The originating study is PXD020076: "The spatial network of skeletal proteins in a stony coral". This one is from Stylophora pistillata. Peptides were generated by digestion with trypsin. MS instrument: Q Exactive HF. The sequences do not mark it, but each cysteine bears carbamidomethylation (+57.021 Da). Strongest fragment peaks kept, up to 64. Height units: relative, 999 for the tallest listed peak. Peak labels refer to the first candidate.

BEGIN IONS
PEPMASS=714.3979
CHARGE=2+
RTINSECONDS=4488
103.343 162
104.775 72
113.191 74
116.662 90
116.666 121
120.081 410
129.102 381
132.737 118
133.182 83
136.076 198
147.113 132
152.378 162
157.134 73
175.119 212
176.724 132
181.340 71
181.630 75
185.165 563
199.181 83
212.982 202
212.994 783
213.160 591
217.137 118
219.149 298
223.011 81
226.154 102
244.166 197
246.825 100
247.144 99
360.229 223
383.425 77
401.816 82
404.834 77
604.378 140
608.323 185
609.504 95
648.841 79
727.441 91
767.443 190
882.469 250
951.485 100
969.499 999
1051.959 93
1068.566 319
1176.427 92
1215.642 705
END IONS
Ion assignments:
m/z 175.119: y1
m/z 604.378: y5
m/z 767.443: y6
m/z 882.469: y7
m/z 969.499: y8
m/z 1068.566: y9
m/z 1215.642: y10
m/z 608.323: y10 2+
m/z 213.160: b2
m/z 360.229: b3
m/z 951.485: y8-H2O
m/z 185.165: a2
m/z 219.149: int. VF-CO
m/z 247.144: int. VF
m/z 120.081: immonium F
m/z 136.076: immonium Y
ID: LVFVSDYSITKR (almost certain)
Formula: C66H106N16O19 | Intensity explained: 57% | Cleavages seen: 7 of 11 | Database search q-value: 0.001 | Source protein: Deleted in malignant brain tumors 1 protein (Dmbt1, A0A2B4SY77) | Residues: 84-95 | Taxon: Stylophora pistillata | Observed mass: 1426.781 Da | Order not shown by the fragments: L1-V2, S8-K11